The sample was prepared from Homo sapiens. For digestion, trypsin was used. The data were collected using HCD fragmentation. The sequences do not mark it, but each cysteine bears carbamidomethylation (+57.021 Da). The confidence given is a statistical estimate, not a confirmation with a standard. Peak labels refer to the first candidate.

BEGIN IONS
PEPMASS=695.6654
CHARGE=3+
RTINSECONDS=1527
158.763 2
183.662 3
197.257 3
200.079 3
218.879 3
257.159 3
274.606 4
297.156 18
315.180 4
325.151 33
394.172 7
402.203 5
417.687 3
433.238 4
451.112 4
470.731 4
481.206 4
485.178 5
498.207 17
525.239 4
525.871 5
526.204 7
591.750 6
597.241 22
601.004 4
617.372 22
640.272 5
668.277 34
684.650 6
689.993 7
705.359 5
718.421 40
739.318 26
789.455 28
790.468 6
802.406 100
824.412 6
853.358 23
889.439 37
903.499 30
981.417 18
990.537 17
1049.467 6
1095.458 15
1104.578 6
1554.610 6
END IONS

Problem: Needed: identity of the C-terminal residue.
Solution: K, that is, lysine.

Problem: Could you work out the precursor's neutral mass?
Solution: 2083.974 Da = 3 × (m/z − 1.00728).

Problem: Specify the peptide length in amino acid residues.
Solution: 19 amino acid residues.

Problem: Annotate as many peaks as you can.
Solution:
257.159,y(4)-NH3^2
498.207,a(4)
526.204,b(4)
591.750,b(11)^2
597.241,b(5)
617.372,y(5)
668.277,b(6)
689.993,parent-NH3^3
718.421,y(6)
739.318,b(7)
789.455,y(7)
853.358,b(8)
903.499,y(8)
981.417,b(9)
990.537,y(9)
1095.458,b(10)
1104.578,y(10)

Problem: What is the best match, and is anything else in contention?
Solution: [-17.0265]-QYNHAAANQNSNATSNIRK
Chance of being right: 99%
Could also be: none